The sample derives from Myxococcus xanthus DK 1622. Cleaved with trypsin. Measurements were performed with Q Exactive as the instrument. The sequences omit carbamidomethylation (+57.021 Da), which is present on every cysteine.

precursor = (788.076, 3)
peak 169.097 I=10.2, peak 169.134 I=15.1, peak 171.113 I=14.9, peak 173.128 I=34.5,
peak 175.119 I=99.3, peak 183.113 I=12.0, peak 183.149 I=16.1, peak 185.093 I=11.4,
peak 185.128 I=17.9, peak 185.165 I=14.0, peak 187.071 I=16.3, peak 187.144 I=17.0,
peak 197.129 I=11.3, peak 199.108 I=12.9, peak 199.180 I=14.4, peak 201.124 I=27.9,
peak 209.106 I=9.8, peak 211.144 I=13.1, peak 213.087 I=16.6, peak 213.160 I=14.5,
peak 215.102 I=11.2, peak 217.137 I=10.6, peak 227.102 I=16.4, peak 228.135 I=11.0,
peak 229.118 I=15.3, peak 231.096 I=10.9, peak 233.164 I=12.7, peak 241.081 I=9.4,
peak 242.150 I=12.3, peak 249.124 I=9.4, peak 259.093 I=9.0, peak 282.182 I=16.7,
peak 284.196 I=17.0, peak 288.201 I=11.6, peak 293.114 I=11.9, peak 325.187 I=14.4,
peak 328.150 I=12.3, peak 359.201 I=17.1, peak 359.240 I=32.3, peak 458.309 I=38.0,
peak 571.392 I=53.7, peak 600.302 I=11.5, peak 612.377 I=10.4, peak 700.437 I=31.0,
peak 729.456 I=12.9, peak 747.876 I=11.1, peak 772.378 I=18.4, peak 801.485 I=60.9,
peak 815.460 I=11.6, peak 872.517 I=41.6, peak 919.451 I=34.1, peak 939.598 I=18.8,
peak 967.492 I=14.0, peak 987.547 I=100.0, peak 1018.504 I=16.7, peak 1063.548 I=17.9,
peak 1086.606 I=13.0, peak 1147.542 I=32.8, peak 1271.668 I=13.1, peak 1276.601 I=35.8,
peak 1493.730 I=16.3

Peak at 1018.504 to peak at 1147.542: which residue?
Difference 129.038, in line with glutamate (E) (residue mass 129.043).

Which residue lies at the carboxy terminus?
Arginine, R.

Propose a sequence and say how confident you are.
FTAPHFAFVEEVDATELVALR (0.99)

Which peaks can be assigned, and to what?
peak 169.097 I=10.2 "int AP", peak 169.134 I=15.1 "unknown", peak 171.113 I=14.9 "int VA", peak 173.128 I=34.5 "unknown",
peak 175.119 I=99.3 "y1+", peak 183.113 I=12.0 "unknown", peak 183.149 I=16.1 "unknown", peak 185.093 I=11.4 "unknown",
peak 185.128 I=17.9 "int AL", peak 185.165 I=14.0 "int LV-CO", peak 187.071 I=16.3 "int DA", peak 187.144 I=17.0 "unknown",
peak 197.129 I=11.3 "unknown", peak 199.108 I=12.9 "unknown", peak 199.180 I=14.4 "unknown", peak 201.124 I=27.9 "int VE-CO",
peak 209.106 I=9.8 "unknown", peak 211.144 I=13.1 "unknown", peak 213.087 I=16.6 "int TE-H2O", peak 213.160 I=14.5 "int LV",
peak 215.102 I=11.2 "int VD", peak 217.137 I=10.6 "unknown", peak 227.102 I=16.4 "unknown", peak 228.135 I=11.0 "unknown",
peak 229.118 I=15.3 "int VE", peak 231.096 I=10.9 "int TE", peak 233.164 I=12.7 "unknown", peak 241.081 I=9.4 "int EE-H2O",
peak 242.150 I=12.3 "unknown", peak 249.124 I=9.4 "b2+", peak 259.093 I=9.0 "int EE", peak 282.182 I=16.7 "unknown",
peak 284.196 I=17.0 "int LVA", peak 288.201 I=11.6 "y2+", peak 293.114 I=11.9 "unknown", peak 325.187 I=14.4 "unknown",
peak 328.150 I=12.3 "unknown", peak 359.201 I=17.1 "unknown", peak 359.240 I=32.3 "y3+", peak 458.309 I=38.0 "y4+",
peak 571.392 I=53.7 "y5+", peak 600.302 I=11.5 "unknown", peak 612.377 I=10.4 "unknown", peak 700.437 I=31.0 "y6+",
peak 729.456 I=12.9 "unknown", peak 747.876 I=11.1 "unknown", peak 772.378 I=18.4 "b7+", peak 801.485 I=60.9 "y7+",
peak 815.460 I=11.6 "unknown", peak 872.517 I=41.6 "y8+", peak 919.451 I=34.1 "b8+", peak 939.598 I=18.8 "unknown",
peak 967.492 I=14.0 "unknown", peak 987.547 I=100.0 "y9+", peak 1018.504 I=16.7 "b9+", peak 1063.548 I=17.9 "unknown",
peak 1086.606 I=13.0 "y10+", peak 1147.542 I=32.8 "b10+", peak 1271.668 I=13.1 "unknown", peak 1276.601 I=35.8 "b11+",
peak 1493.730 I=16.3 "unknown"